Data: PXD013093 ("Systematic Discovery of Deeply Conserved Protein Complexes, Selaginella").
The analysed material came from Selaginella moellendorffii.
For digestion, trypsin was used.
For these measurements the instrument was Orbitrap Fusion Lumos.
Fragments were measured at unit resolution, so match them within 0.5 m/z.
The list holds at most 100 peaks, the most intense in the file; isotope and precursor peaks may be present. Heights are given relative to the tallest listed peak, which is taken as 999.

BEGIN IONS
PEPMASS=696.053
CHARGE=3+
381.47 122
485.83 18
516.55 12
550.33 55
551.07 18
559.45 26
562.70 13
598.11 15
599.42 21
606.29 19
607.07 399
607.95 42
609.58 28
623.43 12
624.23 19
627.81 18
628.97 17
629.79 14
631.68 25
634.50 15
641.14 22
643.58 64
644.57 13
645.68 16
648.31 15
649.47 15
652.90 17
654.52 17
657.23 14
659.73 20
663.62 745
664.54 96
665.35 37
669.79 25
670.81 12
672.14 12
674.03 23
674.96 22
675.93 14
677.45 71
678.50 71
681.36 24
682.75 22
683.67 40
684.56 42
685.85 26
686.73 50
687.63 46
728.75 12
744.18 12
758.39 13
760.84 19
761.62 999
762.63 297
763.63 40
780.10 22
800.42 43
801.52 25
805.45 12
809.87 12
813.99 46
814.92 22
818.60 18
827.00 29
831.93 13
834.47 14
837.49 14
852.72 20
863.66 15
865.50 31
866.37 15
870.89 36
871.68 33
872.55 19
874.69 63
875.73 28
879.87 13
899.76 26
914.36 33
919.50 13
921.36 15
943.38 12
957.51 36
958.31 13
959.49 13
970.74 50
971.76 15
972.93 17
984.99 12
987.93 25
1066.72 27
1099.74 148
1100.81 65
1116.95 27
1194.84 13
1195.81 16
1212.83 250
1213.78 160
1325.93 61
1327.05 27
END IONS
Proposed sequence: AASGDLENLVELLPGFLSLK (prob. 99%)
PTMs: none | Molecular formula: C95H156N22O30 | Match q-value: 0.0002 | Organism: Selaginella moellendorffii | Neutral mass: 2085.137 Da
Ions assigned: 761.62 (y7), 663.62 (b13²⁺), 607.07 (b12²⁺), 762.63 (y7 isotope), 1212.83 (b12), 1213.78 (b12 isotope), 1099.74 (b11), 381.47 (y7²⁺), 664.54 (y6), 1100.81 (b11 isotope), 874.69 (y8), 1325.93 (b13), 665.35 (y6 isotope), 875.73 (y8 isotope), 1116.95 (y10), 1327.05 (b13 isotope), 987.93 (y9)